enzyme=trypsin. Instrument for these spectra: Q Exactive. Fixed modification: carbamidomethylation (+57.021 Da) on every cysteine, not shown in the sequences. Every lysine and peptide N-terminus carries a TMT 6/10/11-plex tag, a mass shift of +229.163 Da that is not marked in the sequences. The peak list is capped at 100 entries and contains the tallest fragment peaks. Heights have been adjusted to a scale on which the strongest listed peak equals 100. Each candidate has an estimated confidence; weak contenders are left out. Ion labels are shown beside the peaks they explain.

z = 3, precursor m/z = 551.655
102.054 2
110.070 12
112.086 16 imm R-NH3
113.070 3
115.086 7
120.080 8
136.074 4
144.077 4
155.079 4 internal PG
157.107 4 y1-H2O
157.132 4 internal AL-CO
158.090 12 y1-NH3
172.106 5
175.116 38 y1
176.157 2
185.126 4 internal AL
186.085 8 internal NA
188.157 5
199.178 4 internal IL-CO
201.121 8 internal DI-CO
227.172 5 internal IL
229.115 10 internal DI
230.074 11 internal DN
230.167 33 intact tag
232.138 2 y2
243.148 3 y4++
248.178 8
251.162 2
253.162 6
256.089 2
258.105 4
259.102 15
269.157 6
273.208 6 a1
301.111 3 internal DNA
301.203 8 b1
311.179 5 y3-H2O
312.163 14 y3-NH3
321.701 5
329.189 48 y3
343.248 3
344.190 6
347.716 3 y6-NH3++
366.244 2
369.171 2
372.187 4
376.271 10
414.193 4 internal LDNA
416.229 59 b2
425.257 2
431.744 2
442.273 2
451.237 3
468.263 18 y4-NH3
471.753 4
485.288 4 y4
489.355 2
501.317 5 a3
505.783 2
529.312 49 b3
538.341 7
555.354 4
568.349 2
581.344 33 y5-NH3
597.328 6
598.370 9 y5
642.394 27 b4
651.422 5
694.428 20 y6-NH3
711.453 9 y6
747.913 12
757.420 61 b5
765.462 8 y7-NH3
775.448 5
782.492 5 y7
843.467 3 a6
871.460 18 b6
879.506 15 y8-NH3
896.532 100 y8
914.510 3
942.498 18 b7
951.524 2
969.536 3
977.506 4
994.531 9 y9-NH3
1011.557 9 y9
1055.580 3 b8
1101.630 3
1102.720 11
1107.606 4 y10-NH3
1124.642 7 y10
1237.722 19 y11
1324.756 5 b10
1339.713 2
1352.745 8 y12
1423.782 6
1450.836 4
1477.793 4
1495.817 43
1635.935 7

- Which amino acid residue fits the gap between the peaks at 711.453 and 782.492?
  For a gap of 71.039, the match is alanine (A), with residue mass 71.037.

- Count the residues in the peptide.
  13 residues long.

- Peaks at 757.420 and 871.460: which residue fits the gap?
  That is a gap of 114.040, so it matches asparagine (N) (residue mass 114.043).

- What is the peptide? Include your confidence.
  ADILDNALLRPGR (very strong, 99%)

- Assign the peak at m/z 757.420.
  It is b5 at m/z 757.420: the first 5 residues (ADILD), charge 1+.

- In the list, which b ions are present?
  b1, b2, b3, b4, b5, b6, b7, b8 and b10.

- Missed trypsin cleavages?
  Missed sites: 0.

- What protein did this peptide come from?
  AAA+ ATPase domain-containing protein (NEMVEDRAFT_v1g175455, A7SXY8), residues 326 to 338.